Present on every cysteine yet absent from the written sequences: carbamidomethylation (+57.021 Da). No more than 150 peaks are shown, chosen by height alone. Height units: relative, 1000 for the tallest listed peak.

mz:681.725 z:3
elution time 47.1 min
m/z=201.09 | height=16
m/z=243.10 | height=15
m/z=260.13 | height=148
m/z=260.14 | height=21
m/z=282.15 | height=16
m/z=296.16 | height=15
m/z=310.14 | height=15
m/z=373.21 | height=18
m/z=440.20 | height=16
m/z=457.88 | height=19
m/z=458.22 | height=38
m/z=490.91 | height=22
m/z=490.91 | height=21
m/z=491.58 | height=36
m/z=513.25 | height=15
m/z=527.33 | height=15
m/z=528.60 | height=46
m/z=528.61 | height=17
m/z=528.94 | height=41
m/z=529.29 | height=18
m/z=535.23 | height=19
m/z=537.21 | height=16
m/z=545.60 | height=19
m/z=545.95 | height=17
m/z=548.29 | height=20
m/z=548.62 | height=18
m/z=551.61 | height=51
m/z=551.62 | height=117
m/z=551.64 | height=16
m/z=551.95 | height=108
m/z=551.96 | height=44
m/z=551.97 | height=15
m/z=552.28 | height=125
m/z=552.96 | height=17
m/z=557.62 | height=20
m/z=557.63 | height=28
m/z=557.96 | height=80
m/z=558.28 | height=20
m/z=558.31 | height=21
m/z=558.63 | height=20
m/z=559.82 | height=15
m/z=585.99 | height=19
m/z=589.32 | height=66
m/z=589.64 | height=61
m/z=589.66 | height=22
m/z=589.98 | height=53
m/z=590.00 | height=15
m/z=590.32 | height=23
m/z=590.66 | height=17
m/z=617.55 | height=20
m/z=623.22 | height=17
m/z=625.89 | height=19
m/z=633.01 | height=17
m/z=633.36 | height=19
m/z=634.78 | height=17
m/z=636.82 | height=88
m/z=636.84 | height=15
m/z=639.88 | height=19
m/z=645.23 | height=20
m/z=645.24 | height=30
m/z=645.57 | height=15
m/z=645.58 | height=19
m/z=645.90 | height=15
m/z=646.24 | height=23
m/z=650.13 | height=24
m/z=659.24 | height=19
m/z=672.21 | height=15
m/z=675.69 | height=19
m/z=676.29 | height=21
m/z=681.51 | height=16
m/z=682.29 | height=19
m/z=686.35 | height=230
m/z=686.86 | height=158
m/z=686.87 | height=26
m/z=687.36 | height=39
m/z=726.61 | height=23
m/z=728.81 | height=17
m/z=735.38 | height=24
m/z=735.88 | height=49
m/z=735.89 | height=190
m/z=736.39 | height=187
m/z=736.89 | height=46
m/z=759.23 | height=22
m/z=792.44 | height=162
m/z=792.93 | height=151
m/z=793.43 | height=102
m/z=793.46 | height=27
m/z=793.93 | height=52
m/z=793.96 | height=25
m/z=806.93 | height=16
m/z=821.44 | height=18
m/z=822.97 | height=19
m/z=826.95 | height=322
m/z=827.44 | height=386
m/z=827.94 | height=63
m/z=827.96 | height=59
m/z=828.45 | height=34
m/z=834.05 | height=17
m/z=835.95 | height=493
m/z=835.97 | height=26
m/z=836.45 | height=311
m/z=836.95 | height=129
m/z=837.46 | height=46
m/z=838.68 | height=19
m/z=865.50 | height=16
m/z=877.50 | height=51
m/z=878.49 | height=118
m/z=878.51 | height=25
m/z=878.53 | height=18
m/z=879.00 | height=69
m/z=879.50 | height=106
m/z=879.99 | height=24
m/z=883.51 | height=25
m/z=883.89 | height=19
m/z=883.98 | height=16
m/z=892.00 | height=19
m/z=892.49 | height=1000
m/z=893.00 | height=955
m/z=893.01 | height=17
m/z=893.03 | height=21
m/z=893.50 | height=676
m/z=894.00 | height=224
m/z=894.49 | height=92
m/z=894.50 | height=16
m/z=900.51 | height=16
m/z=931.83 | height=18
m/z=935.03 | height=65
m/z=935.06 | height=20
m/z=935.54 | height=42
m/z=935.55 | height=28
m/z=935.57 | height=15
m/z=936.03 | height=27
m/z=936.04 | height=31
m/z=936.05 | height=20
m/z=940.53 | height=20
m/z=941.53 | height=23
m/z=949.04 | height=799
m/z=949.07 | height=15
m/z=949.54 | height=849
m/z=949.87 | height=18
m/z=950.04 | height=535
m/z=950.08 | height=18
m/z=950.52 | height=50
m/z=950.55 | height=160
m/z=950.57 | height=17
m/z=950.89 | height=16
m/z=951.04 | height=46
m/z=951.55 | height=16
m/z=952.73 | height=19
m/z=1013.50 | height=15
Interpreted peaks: 260.13 = y2, 636.82 = b13(2+), 686.35 = b14(2+), 735.89 = b15(2+), 792.44 = b16(2+), 826.95 = b17-18(2+), 835.95 = b17(2+), 892.49 = b18(2+), 949.54 = b19(2+)
Call: FAIREGGRTVGAGVVLSIIQ - 0.90
PTMs: none
Bonds covered: 7 of 19
Protein: Elongation factor Tu, chloroplastic (tufA, P02991)
Observed mass: 2042.153 Da
Order not fixed by the main ion series: F1-G13

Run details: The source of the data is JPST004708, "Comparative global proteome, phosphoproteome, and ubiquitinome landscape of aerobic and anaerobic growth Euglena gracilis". Source organism: Euglena gracilis. Experimental condition: strain: NIES-48; material: cells; treatment: aerobic; medium: nitrogen-free modified Cramer-Myers medium pH 3.5; extract: K-epsilon-GG ubiquitin remnant peptide enrichment; method: timsTOF HT, 60 min gradient, DDA. Enzyme: trypsin. Expect fragment mass errors of up to 0.5 m/z.